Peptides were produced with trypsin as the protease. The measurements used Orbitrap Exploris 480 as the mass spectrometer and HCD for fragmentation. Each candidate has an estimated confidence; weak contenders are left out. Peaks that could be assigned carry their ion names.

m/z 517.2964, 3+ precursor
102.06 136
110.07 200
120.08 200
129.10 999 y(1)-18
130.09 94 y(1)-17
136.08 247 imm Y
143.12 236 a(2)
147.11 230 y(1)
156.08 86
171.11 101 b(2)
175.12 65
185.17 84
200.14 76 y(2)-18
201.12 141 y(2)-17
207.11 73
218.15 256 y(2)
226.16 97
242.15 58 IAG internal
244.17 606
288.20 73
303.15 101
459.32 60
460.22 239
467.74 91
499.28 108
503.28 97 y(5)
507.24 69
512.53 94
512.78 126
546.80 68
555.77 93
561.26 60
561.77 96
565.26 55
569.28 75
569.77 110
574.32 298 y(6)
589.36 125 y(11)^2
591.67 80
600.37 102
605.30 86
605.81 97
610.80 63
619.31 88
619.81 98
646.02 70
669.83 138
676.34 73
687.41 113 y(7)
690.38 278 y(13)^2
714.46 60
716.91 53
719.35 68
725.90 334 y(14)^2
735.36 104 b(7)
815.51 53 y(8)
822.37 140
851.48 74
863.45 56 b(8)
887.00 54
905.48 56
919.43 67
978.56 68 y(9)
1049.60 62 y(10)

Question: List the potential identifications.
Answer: VASDKAYKIAGIDAK
Confidence: 0.90

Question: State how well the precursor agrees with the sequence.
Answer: Using the theoretical m/z of 517.2910, one obtains an error of +10.4 ppm.

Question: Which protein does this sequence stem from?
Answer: Acetyl-CoA C-acetyltransferase (MMP1212, Q6LXY2, Methanococcus maripaludis), residues 262 to 276.

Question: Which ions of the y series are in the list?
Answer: y1, y2, y5, y6, y7, y8, y9, y10, y11, y13 and y14.

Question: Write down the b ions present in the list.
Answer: b2, b7 and b8.